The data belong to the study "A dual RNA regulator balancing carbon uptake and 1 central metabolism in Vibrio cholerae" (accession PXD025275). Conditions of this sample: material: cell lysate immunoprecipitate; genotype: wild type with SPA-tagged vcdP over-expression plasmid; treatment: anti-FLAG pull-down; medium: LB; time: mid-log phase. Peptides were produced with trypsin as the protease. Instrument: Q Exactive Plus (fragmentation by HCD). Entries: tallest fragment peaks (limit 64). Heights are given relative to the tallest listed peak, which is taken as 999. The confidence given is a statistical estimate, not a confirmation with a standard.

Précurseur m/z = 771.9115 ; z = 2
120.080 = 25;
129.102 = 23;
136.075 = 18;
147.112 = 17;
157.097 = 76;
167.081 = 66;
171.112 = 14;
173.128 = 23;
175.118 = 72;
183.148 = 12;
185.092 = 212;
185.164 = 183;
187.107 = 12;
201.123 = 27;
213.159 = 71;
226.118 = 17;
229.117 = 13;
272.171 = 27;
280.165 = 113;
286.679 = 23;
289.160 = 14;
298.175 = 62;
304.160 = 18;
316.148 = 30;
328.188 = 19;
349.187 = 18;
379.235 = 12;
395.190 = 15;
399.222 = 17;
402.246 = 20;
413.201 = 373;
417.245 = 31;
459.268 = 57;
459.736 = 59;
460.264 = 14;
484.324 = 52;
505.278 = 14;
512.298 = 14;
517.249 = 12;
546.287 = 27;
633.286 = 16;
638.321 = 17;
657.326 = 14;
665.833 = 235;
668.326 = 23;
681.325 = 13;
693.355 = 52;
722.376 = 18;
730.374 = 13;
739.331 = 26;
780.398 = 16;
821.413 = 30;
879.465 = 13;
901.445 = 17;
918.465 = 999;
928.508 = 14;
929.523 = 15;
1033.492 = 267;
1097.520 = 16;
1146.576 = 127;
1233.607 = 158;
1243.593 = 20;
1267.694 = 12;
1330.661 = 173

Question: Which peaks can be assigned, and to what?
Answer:
* 120.080 = immonium F
* 157.097 = internal PS-CO
* 167.081 = internal PS-H2O
* 173.128 = internal SI-CO
* 175.118 = y1
* 185.092 = internal PS
* 185.164 = a2
* 201.123 = internal SI
* 213.159 = b2
* 226.118 = internal PQ
* 229.117 = internal ID
* 280.165 = internal LPS-H2O
* 298.175 = internal LPS
* 304.160 = y2
* 316.148 = internal SID
* 379.235 = b4-H2O
* 413.201 = internal PSID
* 417.245 = y3
* 459.736 = y7++
* 517.249 = y8++
* 546.287 = y4
* 657.326 = y11-NH3++
* 665.833 = y11++
* 693.355 = y5
* 722.376 = y12++
* 821.413 = y6
* 901.445 = y7-NH3
* 918.465 = y7
* 1033.492 = y8
* 1146.576 = y9
* 1233.607 = y10
* 1330.661 = y11

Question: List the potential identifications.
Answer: VLPSIDPQFEIER, probability 99%

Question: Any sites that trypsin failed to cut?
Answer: No.

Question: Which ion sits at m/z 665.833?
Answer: The peak at m/z 665.833 comes from y11++, that is, the last 11 residues (PSIDPQFEIER), charge 2+.

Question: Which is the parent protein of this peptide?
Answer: NH(3)-dependent NAD(+) synthetase (nadE, Q9KMW1), residues 11 to 23.